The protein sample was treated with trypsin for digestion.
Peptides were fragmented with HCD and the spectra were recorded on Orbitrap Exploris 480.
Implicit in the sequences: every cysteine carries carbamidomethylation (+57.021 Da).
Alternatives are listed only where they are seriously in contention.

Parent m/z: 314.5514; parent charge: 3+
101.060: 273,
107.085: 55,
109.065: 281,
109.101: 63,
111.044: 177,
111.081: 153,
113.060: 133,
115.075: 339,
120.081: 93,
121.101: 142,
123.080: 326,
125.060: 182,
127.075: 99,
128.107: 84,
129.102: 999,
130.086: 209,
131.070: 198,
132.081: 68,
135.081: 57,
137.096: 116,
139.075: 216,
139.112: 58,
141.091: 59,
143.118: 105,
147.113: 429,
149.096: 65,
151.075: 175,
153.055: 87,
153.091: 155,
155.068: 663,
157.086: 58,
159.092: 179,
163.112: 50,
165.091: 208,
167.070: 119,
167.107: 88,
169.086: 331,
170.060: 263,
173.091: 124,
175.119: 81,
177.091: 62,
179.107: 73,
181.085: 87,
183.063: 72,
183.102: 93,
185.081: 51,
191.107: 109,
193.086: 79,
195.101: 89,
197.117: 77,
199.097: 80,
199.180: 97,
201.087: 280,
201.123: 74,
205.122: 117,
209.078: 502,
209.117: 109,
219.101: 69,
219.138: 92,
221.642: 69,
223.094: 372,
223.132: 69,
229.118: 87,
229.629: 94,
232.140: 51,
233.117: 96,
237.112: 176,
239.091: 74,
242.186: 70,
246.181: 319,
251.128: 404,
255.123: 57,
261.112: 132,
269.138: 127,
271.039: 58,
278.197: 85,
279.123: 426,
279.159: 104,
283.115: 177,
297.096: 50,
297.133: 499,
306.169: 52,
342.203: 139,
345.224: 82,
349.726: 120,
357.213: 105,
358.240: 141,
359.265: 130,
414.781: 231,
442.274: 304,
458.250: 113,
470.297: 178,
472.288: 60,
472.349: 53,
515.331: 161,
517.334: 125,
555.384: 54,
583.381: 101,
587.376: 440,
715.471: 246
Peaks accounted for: 147.113 y1 | 246.181 y2 | 359.265 y3 | 472.349 y4 | 587.376 y5 | 715.471 y6 | 358.240 y6^2+ | 414.781 y7^2+ | 470.297 b4 | 583.381 b5 | 129.102 y1-H2O | 130.086 y1-NH3 | 349.726 y6-NH3^2+ | 199.180 a2 | 555.384 a5
Match: ILKDIIVK - very high
Modified residues: none | Elemental formula: C45H84N10O11 | Error: +0.3 ppm | Explained intensity: 23% | Measured neutral mass: 940.632 Da | Stretches of unproven order: none